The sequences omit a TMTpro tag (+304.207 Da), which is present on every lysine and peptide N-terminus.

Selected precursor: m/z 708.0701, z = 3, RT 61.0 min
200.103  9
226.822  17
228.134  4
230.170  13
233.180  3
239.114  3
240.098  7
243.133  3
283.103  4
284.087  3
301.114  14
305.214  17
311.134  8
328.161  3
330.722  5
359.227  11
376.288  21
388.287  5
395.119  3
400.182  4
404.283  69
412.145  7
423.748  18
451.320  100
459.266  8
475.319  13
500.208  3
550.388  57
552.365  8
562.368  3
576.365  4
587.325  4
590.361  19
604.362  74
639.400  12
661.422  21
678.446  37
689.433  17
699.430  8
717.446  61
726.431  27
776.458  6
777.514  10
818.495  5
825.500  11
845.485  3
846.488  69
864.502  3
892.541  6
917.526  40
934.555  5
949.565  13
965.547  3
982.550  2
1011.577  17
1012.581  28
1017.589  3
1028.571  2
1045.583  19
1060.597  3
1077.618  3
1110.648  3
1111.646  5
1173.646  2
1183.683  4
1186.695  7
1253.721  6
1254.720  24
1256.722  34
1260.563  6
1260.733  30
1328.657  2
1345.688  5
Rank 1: VAEIEAQQGDVQVK - 99%
Mods: only the fixed ones | Precursor mass error: -2.0 ppm | Matched intensity: 63% | Cleavages seen: 13 of 13 | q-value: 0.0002 | Protein: DNA 3'-5' helicase (Bd3139, Q6MIL6) | Position in protein: 371-384 | Species: Bdellovibrio bacteriovorus | Precursor neutral mass: 2121.188 Da | Order taken from the database: none
Fragment annotation:
- 451.320: y1
- 550.388: y2
- 678.446: y3
- 777.514: y4
- 892.541: y5
- 949.565: y6
- 1077.618: y7
- 404.283: b1
- 475.319: b2
- 604.362: b3
- 717.446: b4
- 846.488: b5
- 917.526: b6
- 1045.583: b7
- 1173.646: b8
- 1345.688: b10
- 661.422: y3-NH3
- 1060.597: y7-NH3
- 699.430: b4-H2O
- 1328.657: b10-NH3
- 376.288: a1
- 576.365: a3
- 818.495: a5
- 1017.589: a7
- 200.103: internal-AQ
- 228.134: internal-VQ
- 243.133: internal-EI
- 301.114: internal-QGD
- 328.161: internal-AQQ
- 400.182: internal-QGDV
- 305.214: intact tag
Probable second peptide in the scan: VWVSSTK, charge 2, m/z 707.93; its peaks: y2 552.365, b2 590.361, y3 639.400, b3 689.433, y4 726.431, b4 776.458, y5 825.500, y6 1011.577

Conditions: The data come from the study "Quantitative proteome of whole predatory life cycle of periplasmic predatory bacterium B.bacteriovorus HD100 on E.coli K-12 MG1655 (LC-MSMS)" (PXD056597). The sample was obtained from Bdellovibrio bacteriovorus HD100. Sample details: strain: HD100 and K-12 MG1655; material: cell pellet; genotype: wild type; medium: Ca/HEPES buffer. The sample was digested using trypsin. Acquisition instrument: Orbitrap Fusion Lumos.